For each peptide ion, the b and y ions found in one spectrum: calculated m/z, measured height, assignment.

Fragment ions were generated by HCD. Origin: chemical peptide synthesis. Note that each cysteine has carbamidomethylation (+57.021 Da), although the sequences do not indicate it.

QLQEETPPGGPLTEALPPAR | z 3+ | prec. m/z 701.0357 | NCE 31
mz[172.108]=0.015 "y3^2+"
mz[175.119]=0.256 "y1"
mz[220.634]=0.096 "y4^2+"
mz[242.150]=0.135 "b2"
mz[246.156]=0.002 "y2"
mz[277.176]=0.005 "y5^2+"
mz[343.209]=0.122 "y3"
mz[370.208]=0.168 "b3"
mz[440.262]=1.000 "y4"
mz[499.251]=0.032 "b4"
mz[532.809]=0.024 "y10^2+"
mz[553.346]=0.194 "y5"
mz[624.383]=0.181 "y6"
mz[628.294]=0.099 "b5"
mz[638.356]=0.079 "y13^2+"
mz[686.883]=0.214 "y14^2+"
mz[729.341]=0.131 "b6"
mz[737.407]=0.042 "y15^2+"
mz[753.425]=0.182 "y7"
mz[801.928]=0.002 "y16^2+"
mz[826.394]=0.032 "b7"
mz[854.473]=0.187 "y8"
mz[967.557]=0.022 "y9"
mz[980.468]=0.017 "b9"
mz[1037.490]=0.109 "b10"
mz[1064.610]=0.039 "y10"
mz[1121.631]=0.001 "y11"
mz[1178.653]=0.028 "y12"
mz[1247.627]=0.011 "b12"
mz[1275.706]=0.042 "y13"
mz[1372.758]=0.009 "y14"
mz[1548.754]=0.012 "b15"

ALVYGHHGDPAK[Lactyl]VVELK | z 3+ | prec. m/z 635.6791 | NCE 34
mz[147.113]=0.308 "y1"
mz[185.128]=1.000 "b2"
mz[260.197]=0.475 "y2"
mz[284.197]=0.157 "b3"
mz[389.239]=0.203 "y3"
mz[394.250]=0.034 "y6^2+"
mz[478.295]=0.130 "y8^2+"
mz[488.308]=0.266 "y4"
mz[587.376]=0.276 "y5"
mz[632.848]=0.207 "y11^2+"
mz[659.831]=0.127 "b12^2+"
mz[701.378]=0.097 "y12^2+"
mz[709.365]=0.051 "b13^2+"
mz[729.889]=0.203 "y13^2+"
mz[778.399]=0.043 "b7"
mz[787.492]=0.153 "y6"
mz[811.420]=0.567 "y14^2+"
mz[858.529]=0.095 "y7"
mz[860.954]=0.554 "y15^2+"
mz[950.448]=0.115 "b9"
mz[955.582]=0.533 "y8"
mz[1127.631]=0.353 "y10"
mz[1264.690]=0.349 "y11"

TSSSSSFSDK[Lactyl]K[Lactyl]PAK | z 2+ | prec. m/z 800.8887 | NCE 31
mz[147.113]=0.228 "y1"
mz[189.087]=0.292 "b2"
mz[218.150]=0.219 "y2"
mz[276.119]=0.048 "b3"
mz[315.203]=1.000 "y3"
mz[363.151]=0.063 "b4"
mz[450.183]=0.028 "b5"
mz[515.319]=0.269 "y4"
mz[715.435]=0.191 "y5"
mz[750.365]=0.033 "y13^2+"
mz[830.462]=0.132 "y6"
mz[917.494]=0.481 "y7"
mz[1064.562]=0.309 "y8"
mz[1151.594]=0.338 "y9"
mz[1238.626]=0.145 "y10"
mz[1286.575]=0.006 "b11"
mz[1325.658]=0.072 "y11"
mz[1412.690]=0.089 "y12"
mz[1499.722]=0.005 "y13"

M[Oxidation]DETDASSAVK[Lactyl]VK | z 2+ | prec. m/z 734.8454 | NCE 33
mz[147.113]=1.000 "y1"
mz[246.181]=0.329 "y2"
mz[263.070]=0.592 "b2"
mz[392.112]=0.323 "b3"
mz[446.297]=0.497 "y3"
mz[703.435]=0.190 "y6"
mz[790.467]=0.245 "y7"
mz[861.504]=0.191 "y8"
mz[976.531]=0.232 "y9"
mz[1077.579]=0.472 "y10"
mz[1206.621]=0.215 "y11"

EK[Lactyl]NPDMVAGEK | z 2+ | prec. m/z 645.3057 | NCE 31
mz[147.113]=0.521 "y1"
mz[276.155]=1.000 "y2"
mz[330.166]=0.313 "b2"
mz[333.177]=0.115 "y3"
mz[375.179]=0.029 "y7^2+"
mz[404.214]=0.239 "y4"
mz[423.705]=0.134 "y8^2+"
mz[444.209]=0.124 "b3"
mz[479.221]=0.040 "b8^2+"
mz[480.726]=0.007 "y9^2+"
mz[503.282]=0.072 "y5"
mz[541.262]=0.025 "b4"
mz[580.784]=0.055 "y10^2+"
mz[634.323]=0.141 "y6"
mz[656.289]=0.013 "b5"
mz[749.350]=0.061 "y7"
mz[787.329]=0.005 "b6"
mz[846.403]=0.756 "y8"
mz[960.445]=0.447 "y9"

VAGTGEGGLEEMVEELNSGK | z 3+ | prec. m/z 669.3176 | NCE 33
mz[147.113]=0.088 "y1"
mz[171.113]=0.322 "b2"
mz[204.134]=0.103 "y2"
mz[228.134]=0.111 "b3"
mz[291.166]=0.329 "y3"
mz[329.182]=0.057 "b4"
mz[405.209]=0.438 "y4"
mz[515.246]=0.050 "b6"
mz[518.293]=0.373 "y5"
mz[629.289]=0.054 "b8"
mz[647.336]=0.435 "y6"
mz[742.373]=0.136 "b9"
mz[776.378]=1.000 "y7"
mz[871.416]=0.182 "b10"
mz[875.447]=0.539 "y8"
mz[1000.458]=0.316 "b11"
mz[1006.487]=0.207 "y9"
mz[1131.499]=0.084 "b12"
mz[1135.530]=0.131 "y10"
mz[1264.573]=0.053 "y11"

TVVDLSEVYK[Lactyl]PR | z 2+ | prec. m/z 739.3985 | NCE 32
mz[175.119]=0.225 "y1"
mz[201.123]=1.000 "b2"
mz[272.172]=0.539 "y2"
mz[415.219]=0.167 "b4"
mz[432.235]=0.011 "y6^2+"
mz[472.288]=0.137 "y3"
mz[528.303]=0.030 "b5"
mz[589.806]=0.017 "y9^2+"
mz[635.351]=0.264 "y4"
mz[639.340]=0.013 "y10^2+"
mz[734.420]=0.180 "y5"
mz[744.377]=0.001 "b7"
mz[843.446]=0.026 "b8"
mz[863.462]=0.267 "y6"
mz[950.494]=0.536 "y7"
mz[1006.509]=0.003 "b9"
mz[1063.578]=0.162 "y8"
mz[1178.605]=0.305 "y9"
mz[1206.625]=0.002 "b10"
mz[1277.674]=0.255 "y10"
mz[1303.678]=0.009 "b11"

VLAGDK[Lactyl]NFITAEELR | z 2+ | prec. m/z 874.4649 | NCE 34
mz[175.119]=0.655 "y1"
mz[213.160]=0.538 "b2"
mz[284.197]=0.069 "b3"
mz[288.203]=0.352 "y2"
mz[417.246]=0.228 "y3"
mz[456.245]=0.071 "b5"
mz[546.288]=0.093 "y4"
mz[617.325]=0.354 "y5"
mz[718.373]=1.000 "y6"
mz[831.457]=0.811 "y7"
mz[978.525]=0.616 "y8"
mz[1092.568]=0.667 "y9"
mz[1292.684]=0.340 "y10"
mz[1407.711]=0.178 "y11"
mz[1464.733]=0.454 "y12"
mz[1535.770]=0.472 "y13"

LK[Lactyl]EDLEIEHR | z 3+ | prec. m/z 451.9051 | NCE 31
mz[156.593]=0.084 "y2^2+"
mz[175.119]=1.000 "y1"
mz[222.129]=0.042 "b3^2+"
mz[277.656]=0.134 "y4^2+"
mz[279.642]=0.017 "b4^2+"
mz[312.178]=0.647 "y2"
mz[314.207]=0.342 "b2"
mz[342.177]=0.099 "y5^2+"
mz[398.719]=0.109 "y6^2+"
mz[441.220]=0.672 "y3"
mz[443.250]=0.382 "b3"
mz[456.233]=0.041 "y7^2+"
mz[457.247]=0.006 "b7^2+"
mz[520.754]=0.126 "y8^2+"
mz[554.305]=0.677 "y4"
mz[558.277]=0.375 "b4"
mz[590.298]=0.046 "b9^2+"
mz[620.812]=0.292 "y9^2+"
mz[671.361]=0.105 "b5"
mz[683.347]=0.310 "y5"
mz[796.431]=0.114 "y6"
mz[800.404]=0.087 "b6"
mz[911.458]=0.097 "y7"
mz[913.488]=0.027 "b7"
mz[1040.501]=0.008 "y8"

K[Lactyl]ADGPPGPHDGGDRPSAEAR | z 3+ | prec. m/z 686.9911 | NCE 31
mz[175.119]=1.000 "y1"
mz[246.156]=0.200 "y2"
mz[272.160]=0.195 "b2"
mz[375.199]=0.024 "y3"
mz[387.187]=0.311 "b3"
mz[393.714]=0.040 "y7^2+"
mz[446.236]=0.021 "y4"
mz[451.228]=0.028 "y8^2+"
mz[479.739]=0.051 "y9^2+"
mz[508.249]=0.276 "y10^2+"
mz[533.268]=0.027 "y5"
mz[565.763]=0.244 "y11^2+"
mz[630.321]=0.213 "y6"
mz[634.292]=0.108 "y12^2+"
mz[637.276]=0.046 "b13^2+"
mz[638.314]=0.094 "b6"
mz[682.819]=0.100 "y13^2+"
mz[695.336]=0.006 "b7"
mz[711.329]=0.146 "y14^2+"
mz[759.856]=0.392 "y15^2+"
mz[786.422]=0.109 "y7"
mz[792.389]=0.042 "b8"
mz[808.382]=0.225 "y16^2+"
mz[836.893]=0.434 "y17^2+"
mz[894.406]=0.422 "y18^2+"
mz[907.409]=0.193 "b18^2+"
mz[929.448]=0.036 "b9"
mz[958.470]=0.040 "y9"
mz[1015.492]=0.078 "y10"
mz[1044.474]=0.060 "b10"
mz[1101.496]=0.045 "b11"
mz[1130.518]=0.255 "y11"
mz[1273.544]=0.008 "b13"

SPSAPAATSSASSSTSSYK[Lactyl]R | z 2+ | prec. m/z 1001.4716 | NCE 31
mz[175.119]=0.604 "y1"
mz[185.092]=0.139 "b2"
mz[272.124]=0.327 "b3"
mz[343.161]=0.321 "b4"
mz[375.235]=0.197 "y2"
mz[440.214]=0.027 "b5"
mz[511.251]=0.133 "b6"
mz[582.288]=0.128 "b7"
mz[625.330]=0.102 "y4"
mz[683.336]=0.220 "b8"
mz[712.362]=0.016 "y5"
mz[746.350]=0.023 "y14^2+"
mz[770.368]=0.059 "b9"
mz[813.410]=0.179 "y6"
mz[830.395]=1.000 "y16^2+"
mz[865.913]=0.090 "y17^2+"
mz[900.442]=0.174 "y7"
mz[909.429]=0.026 "y18^2+"
mz[957.956]=0.065 "y19^2+"
mz[987.474]=0.083 "y8"
mz[1074.506]=0.365 "y9"
mz[1145.543]=0.263 "y10"
mz[1189.533]=0.011 "b14"
mz[1232.575]=0.174 "y11"
mz[1319.607]=0.334 "y12"
mz[1420.655]=0.451 "y13"
mz[1491.692]=0.201 "y14"
mz[1562.729]=0.259 "y15"
mz[1659.782]=0.763 "y16"
mz[1817.851]=0.015 "y18"

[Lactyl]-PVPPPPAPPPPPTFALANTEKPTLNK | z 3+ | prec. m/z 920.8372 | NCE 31
mz[131.081]=0.133 "y2^2+"
mz[147.113]=0.326 "y1"
mz[170.081]=0.557 "b1"
mz[261.156]=0.586 "y2"
mz[269.150]=0.302 "b2"
mz[366.202]=0.128 "b3"
mz[374.240]=0.015 "y3"
mz[415.243]=0.021 "y7^2+"
mz[463.255]=0.159 "b4"
mz[465.766]=0.050 "y8^2+"
mz[475.287]=0.048 "y4"
mz[522.788]=0.103 "y9^2+"
mz[558.306]=0.289 "y10^2+"
mz[560.308]=0.232 "b5"
mz[572.340]=1.000 "y5"
mz[614.848]=0.301 "y11^2+"
mz[650.367]=0.257 "y12^2+"
mz[657.361]=0.057 "b6"
mz[700.435]=0.189 "y6"
mz[723.901]=0.037 "y13^2+"
mz[825.451]=0.317 "b8"
mz[829.478]=0.111 "y7"
mz[920.004]=0.168 "y17^2+"
mz[930.525]=0.284 "y8"
mz[968.531]=0.060 "y18^2+"
mz[1017.057]=0.623 "y19^2+"
mz[1044.568]=0.524 "y9"
mz[1101.102]=0.024 "y21^2+"
mz[1115.605]=0.910 "y10"
mz[1116.609]=0.326 "b11"
mz[1149.628]=0.434 "y22^2+"
mz[1198.155]=0.313 "y23^2+"
mz[1228.690]=0.139 "y11"
mz[1246.681]=0.027 "y24^2+"
mz[1299.727]=0.066 "y12"
mz[1446.795]=0.098 "y13"
mz[1644.896]=0.016 "y15"
mz[1645.899]=0.030 "b16"
mz[1741.948]=0.083 "y16"
mz[1839.001]=0.014 "y17"